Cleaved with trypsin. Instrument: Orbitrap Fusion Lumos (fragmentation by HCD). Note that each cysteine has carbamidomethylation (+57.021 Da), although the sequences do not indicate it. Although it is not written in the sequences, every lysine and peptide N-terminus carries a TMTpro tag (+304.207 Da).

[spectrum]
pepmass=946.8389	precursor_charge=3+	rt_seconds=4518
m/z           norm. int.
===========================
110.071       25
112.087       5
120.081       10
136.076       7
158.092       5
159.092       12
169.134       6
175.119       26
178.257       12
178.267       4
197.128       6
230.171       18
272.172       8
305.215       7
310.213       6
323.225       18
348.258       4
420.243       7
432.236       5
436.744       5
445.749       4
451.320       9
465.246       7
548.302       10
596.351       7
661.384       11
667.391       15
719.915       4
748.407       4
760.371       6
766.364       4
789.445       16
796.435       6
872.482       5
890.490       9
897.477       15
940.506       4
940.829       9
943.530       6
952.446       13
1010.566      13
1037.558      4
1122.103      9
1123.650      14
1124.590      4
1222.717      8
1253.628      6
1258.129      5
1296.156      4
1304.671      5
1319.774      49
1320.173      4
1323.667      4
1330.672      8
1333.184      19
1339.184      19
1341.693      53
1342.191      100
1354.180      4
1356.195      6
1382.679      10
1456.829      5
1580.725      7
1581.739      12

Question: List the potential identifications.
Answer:
* DQLQTFSEEHPVLLTEAPLNPR (near certain, 99%)

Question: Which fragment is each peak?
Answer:
- 1319.774: y12
- 175.119: y1
- 110.071: imm. H
- 789.445: b4
- 667.391: y6
- 897.477: y8
- 1123.650: y10
- 1010.566: y9
- 661.384: b3
- 1382.679: b9
- 548.302: b2
- 120.081: imm. F
- 940.829: parent-H2O³⁺
- 890.490: b5
- 1222.717: y11
- 272.172: y2
- 596.351: y5
- 420.243: b1
- 305.215: intact tag
- 1253.628: b8
- 760.371: b10²⁺
- 197.128: int. PV
- 796.435: y7
- 169.134: int. PV-CO
- 310.213: int. PVL
- 112.087: imm. R-NH3
- 872.482: b5-H2O
- 1456.829: y13
- 158.092: y1-NH3
- 719.915: y13-H2O²⁺
- 1037.558: b6
- 1124.590: b7